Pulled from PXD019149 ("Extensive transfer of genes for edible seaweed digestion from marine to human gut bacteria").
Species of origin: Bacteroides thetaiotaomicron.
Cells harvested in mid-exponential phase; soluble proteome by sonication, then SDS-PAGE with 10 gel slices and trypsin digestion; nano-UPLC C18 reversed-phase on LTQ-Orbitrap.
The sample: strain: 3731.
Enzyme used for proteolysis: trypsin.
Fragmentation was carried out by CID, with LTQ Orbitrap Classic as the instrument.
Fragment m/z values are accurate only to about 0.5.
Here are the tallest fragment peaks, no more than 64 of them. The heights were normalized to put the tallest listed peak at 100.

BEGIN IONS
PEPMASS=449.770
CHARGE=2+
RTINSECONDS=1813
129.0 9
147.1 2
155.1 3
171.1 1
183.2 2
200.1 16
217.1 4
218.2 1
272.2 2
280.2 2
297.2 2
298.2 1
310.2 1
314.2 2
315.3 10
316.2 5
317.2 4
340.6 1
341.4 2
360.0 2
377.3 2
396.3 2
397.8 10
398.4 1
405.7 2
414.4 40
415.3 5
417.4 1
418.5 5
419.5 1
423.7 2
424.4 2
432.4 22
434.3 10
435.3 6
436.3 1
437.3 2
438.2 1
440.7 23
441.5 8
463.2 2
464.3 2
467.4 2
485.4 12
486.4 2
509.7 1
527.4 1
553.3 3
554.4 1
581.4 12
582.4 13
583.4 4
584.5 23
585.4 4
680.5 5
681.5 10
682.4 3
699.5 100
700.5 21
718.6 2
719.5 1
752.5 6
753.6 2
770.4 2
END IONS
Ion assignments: 414.4 is y4, 584.5 is y6 +GI, 699.5 is y7 +D, 200.1 is b2 +AK, 315.3 is b3 +D, 485.4 is b5 +GI, 582.4 is b6 +P, 752.5 is b8 +GL, 681.5 is y7-H2O, 183.2 is b2-NH3, 297.2 is b3-H2O, 440.7 is precursor-H2O²⁺, 415.3 is y4 isotope, 486.4 is b5 isotope, 583.4 is b6 isotope, 585.4 is y6 isotope, 700.5 is y7 isotope, 753.6 is b8 isotope
ID: AKDGIPGLK (99%)
Formula: C40H71N11O12
Matched intensity: 65%
Backbone bonds with an ion: 5 of 8
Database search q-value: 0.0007